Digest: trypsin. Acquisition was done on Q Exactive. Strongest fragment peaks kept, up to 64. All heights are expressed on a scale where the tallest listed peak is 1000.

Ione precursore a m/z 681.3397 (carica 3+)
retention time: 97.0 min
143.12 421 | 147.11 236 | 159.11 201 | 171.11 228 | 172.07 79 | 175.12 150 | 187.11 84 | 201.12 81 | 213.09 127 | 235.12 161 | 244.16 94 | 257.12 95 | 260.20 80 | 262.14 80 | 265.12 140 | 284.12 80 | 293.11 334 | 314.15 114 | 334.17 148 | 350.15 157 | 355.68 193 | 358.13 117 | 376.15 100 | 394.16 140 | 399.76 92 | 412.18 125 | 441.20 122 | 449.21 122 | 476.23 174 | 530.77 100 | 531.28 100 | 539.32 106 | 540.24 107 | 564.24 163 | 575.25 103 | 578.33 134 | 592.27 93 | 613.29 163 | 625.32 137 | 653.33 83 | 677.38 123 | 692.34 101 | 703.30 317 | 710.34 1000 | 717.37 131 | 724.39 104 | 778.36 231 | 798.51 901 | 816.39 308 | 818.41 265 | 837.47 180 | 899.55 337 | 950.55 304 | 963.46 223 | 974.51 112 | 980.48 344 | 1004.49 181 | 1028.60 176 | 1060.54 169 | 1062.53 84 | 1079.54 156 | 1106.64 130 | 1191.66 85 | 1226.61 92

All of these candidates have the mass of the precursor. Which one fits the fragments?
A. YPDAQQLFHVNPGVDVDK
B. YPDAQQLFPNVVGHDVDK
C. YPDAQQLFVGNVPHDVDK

The peptide is YPDAQQLFVGNVPHDVDK (C). Count of matched b and y ions: 10 for A, 11 for B and 15 for C.

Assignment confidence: 99%
Ions assigned: y1 +K 147.11; y2 +D 262.14; y4 +DV 476.23; y5 +H 613.29; y6 +P 710.34; y6²⁺ 355.68; y9 +GNV 980.48; y10 +V 1079.54; y11 +F 1226.61; b3 +YPD 376.15; b5 +AQ 575.25; b6 +Q 703.30; b7 +L 816.39; b8 +F 963.46; b9 +V 1062.53; y6-H2O 692.34; b3-H2O 358.13; internal-PDA 284.12; internal-PHD 350.15; internal-PDAQ 412.18; internal-VPHD 449.21; internal-PDAQQ 540.24; internal-PHDVD 564.24
Probable co-eluting peptide: GIYETPGGTILLK/2 at m/z 681.39, with b2 171.11; y2 260.20; b3 334.17; y8 798.51; y9 899.55; y10 1028.60; y11 1191.66